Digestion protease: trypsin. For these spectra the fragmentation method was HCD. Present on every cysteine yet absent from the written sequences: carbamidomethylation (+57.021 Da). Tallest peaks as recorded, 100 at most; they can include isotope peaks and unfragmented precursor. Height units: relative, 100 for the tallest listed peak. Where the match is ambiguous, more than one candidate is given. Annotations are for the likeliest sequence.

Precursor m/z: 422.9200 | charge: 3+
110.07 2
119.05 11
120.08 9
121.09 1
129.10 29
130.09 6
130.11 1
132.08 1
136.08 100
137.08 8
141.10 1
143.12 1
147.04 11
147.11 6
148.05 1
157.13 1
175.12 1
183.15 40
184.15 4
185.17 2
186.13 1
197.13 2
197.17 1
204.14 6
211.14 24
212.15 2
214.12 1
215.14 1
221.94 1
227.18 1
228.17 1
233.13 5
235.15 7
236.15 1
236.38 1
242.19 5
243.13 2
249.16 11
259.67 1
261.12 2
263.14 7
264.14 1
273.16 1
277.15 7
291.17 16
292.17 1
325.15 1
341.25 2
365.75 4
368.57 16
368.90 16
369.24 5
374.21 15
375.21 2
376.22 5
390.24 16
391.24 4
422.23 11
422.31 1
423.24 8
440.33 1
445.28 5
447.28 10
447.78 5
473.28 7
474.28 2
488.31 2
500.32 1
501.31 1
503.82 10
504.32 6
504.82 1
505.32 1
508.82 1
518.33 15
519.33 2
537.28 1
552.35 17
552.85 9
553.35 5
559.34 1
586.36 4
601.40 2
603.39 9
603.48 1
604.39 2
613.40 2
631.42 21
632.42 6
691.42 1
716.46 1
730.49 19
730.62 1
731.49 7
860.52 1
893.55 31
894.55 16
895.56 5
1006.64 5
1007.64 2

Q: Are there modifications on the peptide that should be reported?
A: No, nothing to report.

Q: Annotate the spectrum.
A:
| m/z | ion |
|---|---|
| 147.11 | y1 |
| 204.14 | y2 |
| 291.17 | y3 |
| 390.24 | y4 |
| 518.33 | y5 |
| 259.67 | y5^2 |
| 631.42 | y6 |
| 730.49 | y7 |
| 365.75 | y7^2 |
| 893.55 | y8 |
| 447.28 | y8^2 |
| 1006.64 | y9 |
| 503.82 | y9^2 |
| 552.35 | y10^2 |
| 368.57 | y10^3 |
| 261.12 | b2 |
| 374.21 | b3 |
| 537.28 | b4 |
| 129.10 | y1-H2O |
| 130.09 | y1-NH3 |
| 186.13 | y2-H2O |
| 273.16 | y3-H2O |
| 500.32 | y5-H2O |
| 613.40 | y6-H2O |
| 233.13 | a2 |
| 183.15 | internal PL-CO |
| 211.14 | internal PL |
| 228.17 | internal KV |
| 235.15 | internal YV-CO |
| 242.19 | internal LK |
| 249.16 | internal LY-CO |
| 263.14 | internal YV |
| 277.15 | internal LY |
| 341.25 | internal VLK |
| 376.22 | internal LYV |
| 440.33 | internal VLKV |
| 473.28 | internal PLYV |
| 504.32 | internal YVLK |
| 586.36 | internal PLYVL |
| 136.08 | imm Y |
| 130.11 | y1-H2O+i |
| 137.08 | imm Y+i |
| 184.15 | internal PL-CO+i |
| 212.15 | internal PL+i |
| 236.15 | internal YV-CO+i |
| 264.14 | internal YV+i |
| 292.17 | y3+i |
| 368.90 | y10^3+i |
| 369.24 | y10^3+2i |
| 375.21 | b3+i |
| 391.24 | y4+i |
| 447.78 | y8^2+i |
| 474.28 | internal PLYV+i |
| 552.85 | y10^2+i |
| 553.35 | y10^2+2i |
| 632.42 | y6+i |
| 731.49 | y7+i |
| 894.55 | y8+i |
| 895.56 | y8+2i |
| 1007.64 | y9+i |

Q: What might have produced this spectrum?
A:
- YPLYVLKVSGK (90%)